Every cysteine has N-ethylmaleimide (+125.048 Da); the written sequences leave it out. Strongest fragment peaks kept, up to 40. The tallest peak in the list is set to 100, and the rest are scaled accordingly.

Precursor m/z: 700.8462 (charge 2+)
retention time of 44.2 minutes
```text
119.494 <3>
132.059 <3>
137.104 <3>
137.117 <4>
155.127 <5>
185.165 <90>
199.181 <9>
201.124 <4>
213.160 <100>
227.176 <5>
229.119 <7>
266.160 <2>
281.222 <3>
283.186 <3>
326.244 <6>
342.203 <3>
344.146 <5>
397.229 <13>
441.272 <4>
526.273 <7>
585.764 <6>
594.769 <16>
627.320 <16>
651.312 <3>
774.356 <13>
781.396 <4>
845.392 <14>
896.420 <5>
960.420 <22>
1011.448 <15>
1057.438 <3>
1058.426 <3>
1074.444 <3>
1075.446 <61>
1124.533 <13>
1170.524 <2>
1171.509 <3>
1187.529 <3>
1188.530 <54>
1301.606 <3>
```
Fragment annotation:
155.127,y1
283.186,y2
397.229,y3
526.273,y4
627.320,y5
845.392,y7
960.420,y8
1075.446,y9
1188.530,y10
594.769,y10++
1301.606,y11
651.312,y11++
213.160,b2
326.244,b3
441.272,b4
137.117,y1-H2O
266.160,y2-NH3
781.396,y7-CH4SO
896.420,y8-CH4SO
1011.448,y9-CH4SO
1057.438,y9-H2O
1058.426,y9-NH3
1124.533,y10-CH4SO
1170.524,y10-H2O
1171.509,y10-NH3
585.764,y10-H2O++
185.165,a2
199.181,internal LI-CO
201.124,internal ID-CO
227.176,internal LI
229.119,internal ID
342.203,internal LID
344.146,internal IDD
Assignment: VLIDDAM[Oxidation]TENQK[Label:13C(6)15N(2)]
Est. probability: 99%
Theoretical neutral mass: 1399.6744 Da
Error: +2.4 ppm
Cleavages seen: 10 of 11
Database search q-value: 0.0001
Source protein: serine--tRNA ligase (SerRS, Q9VQL1)
Position in protein: 110-121
Species: Drosophila melanogaster
Measured neutral mass: 1399.678 Da

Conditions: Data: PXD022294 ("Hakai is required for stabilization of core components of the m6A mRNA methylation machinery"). Organism: Drosophila melanogaster. Conditions of this sample: strain: S2R+; material: cells; silac mix: Hakai knockdown (heavy) vs lacZ control knockdown (light), forward. Digestion of the proteins employed trypsin. Spectra from Q Exactive Plus, fragmentation method HCD.